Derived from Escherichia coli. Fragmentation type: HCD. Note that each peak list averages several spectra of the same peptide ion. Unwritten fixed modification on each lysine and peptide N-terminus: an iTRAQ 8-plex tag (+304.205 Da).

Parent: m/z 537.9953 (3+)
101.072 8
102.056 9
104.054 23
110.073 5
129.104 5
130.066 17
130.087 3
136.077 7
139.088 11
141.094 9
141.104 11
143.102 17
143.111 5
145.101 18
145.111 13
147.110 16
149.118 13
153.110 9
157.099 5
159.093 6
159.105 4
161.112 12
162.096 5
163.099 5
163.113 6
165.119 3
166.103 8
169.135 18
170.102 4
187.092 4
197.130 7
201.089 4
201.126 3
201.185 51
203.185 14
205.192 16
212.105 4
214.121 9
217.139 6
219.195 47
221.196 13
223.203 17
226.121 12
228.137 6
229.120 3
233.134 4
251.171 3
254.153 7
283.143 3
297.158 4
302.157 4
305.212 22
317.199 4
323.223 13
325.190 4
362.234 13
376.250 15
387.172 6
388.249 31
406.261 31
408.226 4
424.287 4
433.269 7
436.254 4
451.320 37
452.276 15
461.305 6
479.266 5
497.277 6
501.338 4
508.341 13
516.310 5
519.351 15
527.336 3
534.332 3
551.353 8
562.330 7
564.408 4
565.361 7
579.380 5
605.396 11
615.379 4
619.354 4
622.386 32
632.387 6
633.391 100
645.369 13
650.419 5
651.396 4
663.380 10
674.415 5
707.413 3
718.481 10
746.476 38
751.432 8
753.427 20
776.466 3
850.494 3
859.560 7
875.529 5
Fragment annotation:
- imm M, 104.054
- int(IMG), 302.157
- cleaved tag, 305.212
- b1, 406.261
- y1, 451.320
- b2-18, 501.338
- b2, 519.351
- y2, 565.361
- a3, 605.396
- b3-18, 615.379
- y3, 622.386
- b3, 633.391
- a4, 718.481
- b4, 746.476
- y4, 753.427
- b5, 859.560
Putative peptide: TLNIIMGNK
Match confidence: 0.99
Mods: only the fixed ones
Elemental formula: C57[13C]14H126N18[15N]2O19S
Cleavages seen: 8 of 8
Protein's organism: Escherichia coli
Residues whose order the peaks leave open: none